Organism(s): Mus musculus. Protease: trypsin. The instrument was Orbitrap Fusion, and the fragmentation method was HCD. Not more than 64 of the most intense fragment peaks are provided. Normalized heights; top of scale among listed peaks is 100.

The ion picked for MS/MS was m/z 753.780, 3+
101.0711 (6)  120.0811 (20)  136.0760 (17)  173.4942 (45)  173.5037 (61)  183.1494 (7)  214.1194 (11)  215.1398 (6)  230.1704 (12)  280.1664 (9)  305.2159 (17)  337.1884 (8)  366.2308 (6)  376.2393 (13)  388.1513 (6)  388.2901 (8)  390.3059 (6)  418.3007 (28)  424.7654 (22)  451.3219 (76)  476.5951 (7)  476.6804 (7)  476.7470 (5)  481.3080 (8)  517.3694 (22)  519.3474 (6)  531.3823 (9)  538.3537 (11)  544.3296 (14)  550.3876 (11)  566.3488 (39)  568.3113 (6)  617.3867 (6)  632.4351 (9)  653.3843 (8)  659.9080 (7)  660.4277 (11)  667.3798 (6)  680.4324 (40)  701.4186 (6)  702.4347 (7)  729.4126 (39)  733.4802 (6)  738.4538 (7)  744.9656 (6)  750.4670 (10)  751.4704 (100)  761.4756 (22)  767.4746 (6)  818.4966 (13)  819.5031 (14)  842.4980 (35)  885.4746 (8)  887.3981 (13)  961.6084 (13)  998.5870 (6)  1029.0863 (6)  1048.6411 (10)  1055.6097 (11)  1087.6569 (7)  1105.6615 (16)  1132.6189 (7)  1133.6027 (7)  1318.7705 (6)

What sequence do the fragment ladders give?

With m/z 753.780 and charge 3+, the precursor has a neutral mass of 2258.318 Da.

y ions: C-terminus first, starting mass water plus a proton (19.018):
y1 451.3219: +432.3041 = K(+304.21)
y2 566.3488: +115.0269 = D
y3 729.4126: +163.0638 = Y
y4 842.4980: +113.0854 = L/I
y 998.5870: +156.0890 = possibly R, or G + V
y 1055.6097: +57.0227 = G
Last y ion to MH+: 1203.72 = an unassigned stretch

b ladder as read from the N-terminus, with a proton (1.007) as the base:
b1 418.3007: +417.2934 = L/I with the terminal +304.21
b2 517.3694: +99.0687 = V
b3 680.4324: +163.0630 = Y
b4 751.4704: +71.0380 = A
b6 961.6084: +210.1380 = possibly L/I + P
b7 1048.6411: +87.0327 = S
b8 1105.6615: +57.0204 = G
b 1318.7705: +213.1090 = possibly G + R, or N + V

Given the precursor mass, the b ion at 1105.6615 and the y ion at 1055.6097 break bonds that are 99.06 apart: V
Given the precursor mass, the b ion at 1318.7705 and the y ion at 998.5870 break bonds that are 57.02 apart: G
Given the precursor mass, the b ion at 1318.7705 and the y ion at 842.4980 break bonds that are 99.06 apart: V

Together the steps give (tmtpro)-LVYA<gap 210.1380>SGVGGVLYDK(tmtpro), with each open stretch written as its mass. Any L could be I.

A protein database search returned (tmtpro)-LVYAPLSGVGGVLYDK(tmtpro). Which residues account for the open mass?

210.1380 = PL (calculated 210.137)
The peptide's calculated mass is 2258.317 Da.

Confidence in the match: high, 99%
Peak assignments: 451.32 is y1, 566.35 is y2, 729.41 is y3, 842.50 is y4, 998.59 is y6, 1055.61 is y7, 418.30 is b1, 517.37 is b2, 680.43 is b3, 751.47 is b4, 961.61 is b6, 1048.64 is b7, 1105.66 is b8, 1318.77 is b11, 1087.66 is b8-18, 390.31 is a1, 214.12 is internal GVG, 136.08 is imm. Y, 305.22 is intact tag